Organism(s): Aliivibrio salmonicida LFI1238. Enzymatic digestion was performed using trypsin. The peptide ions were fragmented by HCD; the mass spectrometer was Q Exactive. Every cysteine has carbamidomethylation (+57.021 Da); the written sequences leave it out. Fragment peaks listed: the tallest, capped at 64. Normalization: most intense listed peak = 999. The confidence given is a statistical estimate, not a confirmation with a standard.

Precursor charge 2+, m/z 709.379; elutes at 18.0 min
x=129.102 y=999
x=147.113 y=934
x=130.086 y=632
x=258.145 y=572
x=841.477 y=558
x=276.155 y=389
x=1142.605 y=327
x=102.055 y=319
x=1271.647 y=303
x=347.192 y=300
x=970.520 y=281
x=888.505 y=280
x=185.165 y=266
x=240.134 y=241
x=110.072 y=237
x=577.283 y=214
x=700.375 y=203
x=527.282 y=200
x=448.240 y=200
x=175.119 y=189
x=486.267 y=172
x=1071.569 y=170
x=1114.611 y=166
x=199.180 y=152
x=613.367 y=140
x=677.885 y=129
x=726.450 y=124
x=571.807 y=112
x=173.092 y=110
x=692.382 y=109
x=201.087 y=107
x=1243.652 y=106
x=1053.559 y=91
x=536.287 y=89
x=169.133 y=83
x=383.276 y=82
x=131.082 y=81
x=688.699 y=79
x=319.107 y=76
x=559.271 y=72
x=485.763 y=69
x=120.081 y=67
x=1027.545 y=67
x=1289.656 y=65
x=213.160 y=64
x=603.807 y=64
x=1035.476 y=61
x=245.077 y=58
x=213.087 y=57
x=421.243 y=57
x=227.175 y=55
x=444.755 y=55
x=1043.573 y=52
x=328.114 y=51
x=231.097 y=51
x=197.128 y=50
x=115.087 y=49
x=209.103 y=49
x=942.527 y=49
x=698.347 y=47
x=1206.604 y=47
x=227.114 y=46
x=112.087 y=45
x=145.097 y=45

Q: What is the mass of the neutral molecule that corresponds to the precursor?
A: Applying (m/z − 1.00728) × 2 yields 1416.743 Da.

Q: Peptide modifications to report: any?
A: No, nothing to report.

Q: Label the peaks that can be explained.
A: imm E at 102.06, imm R-NH3 at 112.09, y(1)-H2O at 129.10, y(1)-NH3 at 130.09, TA-CO internal at 145.10, y(1) at 147.11, TA internal at 173.09, a(2) at 199.18, AE internal at 201.09, TE-H2O internal at 213.09, b(2) at 227.18, TE internal at 231.10, DE internal at 245.08, y(2)-H2O at 258.15, y(2) at 276.16, y(3) at 347.19, b(3) at 383.28, b(7)^2 at 421.24, y(4) at 448.24, b(8)^2 at 485.76, b(9)-H2O^2 at 527.28, b(9)^2 at 536.29, y(5)-H2O at 559.27, b(10)^2 at 571.81, y(5) at 577.28, b(5) at 613.37, prec-H2O^2 at 700.38, b(6) at 726.45, b(7) at 841.48, a(8) at 942.53, b(8) at 970.52, y(9) at 1035.48, a(9) at 1043.57, b(9)-H2O at 1053.56, b(9) at 1071.57, a(10) at 1114.61, b(10) at 1142.61, a(11) at 1243.65, b(11) at 1271.65

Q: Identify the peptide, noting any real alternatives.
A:
#1 LLRTELDETAEK | confident

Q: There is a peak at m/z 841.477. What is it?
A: The ion observed at m/z 841.477 is b(7). It represents the first 7 residues (LLRTELD), charge 1+.

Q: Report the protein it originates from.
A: Serine--tRNA ligase (serS, B6ENN5), residues 6 to 17.

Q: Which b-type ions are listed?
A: b2, b3, b5, b6, b7, b8, b9, b10 and b11.